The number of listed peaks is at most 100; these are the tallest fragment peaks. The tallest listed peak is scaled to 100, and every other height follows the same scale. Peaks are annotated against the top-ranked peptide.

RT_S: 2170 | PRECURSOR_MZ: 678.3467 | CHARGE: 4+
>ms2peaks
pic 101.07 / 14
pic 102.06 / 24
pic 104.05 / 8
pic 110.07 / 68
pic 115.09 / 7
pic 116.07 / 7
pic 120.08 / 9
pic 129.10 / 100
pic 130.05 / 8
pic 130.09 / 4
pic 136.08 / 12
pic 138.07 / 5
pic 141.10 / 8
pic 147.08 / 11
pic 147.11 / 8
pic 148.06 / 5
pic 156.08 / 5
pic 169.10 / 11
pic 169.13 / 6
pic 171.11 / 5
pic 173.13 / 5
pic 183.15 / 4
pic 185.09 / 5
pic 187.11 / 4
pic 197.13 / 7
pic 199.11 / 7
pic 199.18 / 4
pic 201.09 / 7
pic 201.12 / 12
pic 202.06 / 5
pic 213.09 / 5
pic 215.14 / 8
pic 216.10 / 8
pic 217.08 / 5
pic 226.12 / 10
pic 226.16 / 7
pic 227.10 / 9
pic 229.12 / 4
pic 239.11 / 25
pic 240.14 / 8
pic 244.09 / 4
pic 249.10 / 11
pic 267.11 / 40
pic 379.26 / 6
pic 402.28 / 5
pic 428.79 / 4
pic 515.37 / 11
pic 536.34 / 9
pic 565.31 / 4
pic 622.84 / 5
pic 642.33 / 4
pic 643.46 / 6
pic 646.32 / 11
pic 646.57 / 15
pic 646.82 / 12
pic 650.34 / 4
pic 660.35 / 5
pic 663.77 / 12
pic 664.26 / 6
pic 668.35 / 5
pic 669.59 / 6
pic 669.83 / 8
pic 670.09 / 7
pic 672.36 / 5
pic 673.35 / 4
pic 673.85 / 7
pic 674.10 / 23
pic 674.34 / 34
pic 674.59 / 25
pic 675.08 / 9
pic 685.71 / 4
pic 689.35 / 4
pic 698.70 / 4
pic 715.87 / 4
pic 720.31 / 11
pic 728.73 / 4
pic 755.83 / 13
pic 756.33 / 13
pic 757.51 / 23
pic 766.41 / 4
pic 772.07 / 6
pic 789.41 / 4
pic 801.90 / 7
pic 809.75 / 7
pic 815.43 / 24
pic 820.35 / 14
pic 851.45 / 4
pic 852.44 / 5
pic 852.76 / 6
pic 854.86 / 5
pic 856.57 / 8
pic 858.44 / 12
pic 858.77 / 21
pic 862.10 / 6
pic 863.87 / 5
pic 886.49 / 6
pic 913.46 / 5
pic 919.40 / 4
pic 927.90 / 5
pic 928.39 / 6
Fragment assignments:
* 147.11 = y1
* 402.28 = y3
* 515.37 = y4
* 643.46 = y5
* 757.51 = y6
* 379.26 = y6(2+)
* 856.57 = y7
* 428.79 = y7(2+)
* 536.34 = y9(2+)
* 685.71 = y18(3+)
* 728.73 = y19(3+)
* 815.43 = y21(3+)
* 858.44 = y22(3+)
* 267.11 = b2
* 663.77 = b11(2+)
* 720.31 = b12(2+)
* 755.83 = b13(2+)
* 820.35 = b14(2+)
* 863.87 = b15(2+)
* 927.90 = b16(2+)
* 129.10 = y1-H2O
* 130.09 = y1-NH3
* 249.10 = b2-H2O
* 854.86 = b15-H2O(2+)
* 919.40 = b16-NH3(2+)
* 239.11 = a2
* 673.85 = precursor-H2O(4+)
* 674.10 = precursor-NH3(4+)
* 101.07 = imm. Q
* 102.06 = imm. E
* 104.05 = imm. M
* 110.07 = imm. H
* 756.33 = b13(2+) isotope
* 858.77 = y22(3+) isotope
Candidates, best first:
  HEMEEAQERADIAESQVNKLRVK - near certain, 99%
Modifications: none
Elemental formula: C112H188N36O40S
Theoretical neutral mass: 2709.3504 Da
Matched intensity: 54%
Backbone bonds with an ion: 15 of 22
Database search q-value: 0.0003
Precursor neutral mass: 2709.358 Da
Order not shown by the fragments: M3-E4, A6-D11, R21-V22

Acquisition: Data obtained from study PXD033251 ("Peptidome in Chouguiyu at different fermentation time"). Material from Siniperca chuatsi was analysed. Experimental condition: material: fermented fish (Chouguiyu); treatment: spontaneous fermentation; time: 8 days fermentation; extract: peptide extract (0.01 M HCl, ethanol deproteinised). Peptides analyzed as is, no protease digest. The peptide ions were fragmented by HCD; the mass spectrometer was Q Exactive HF.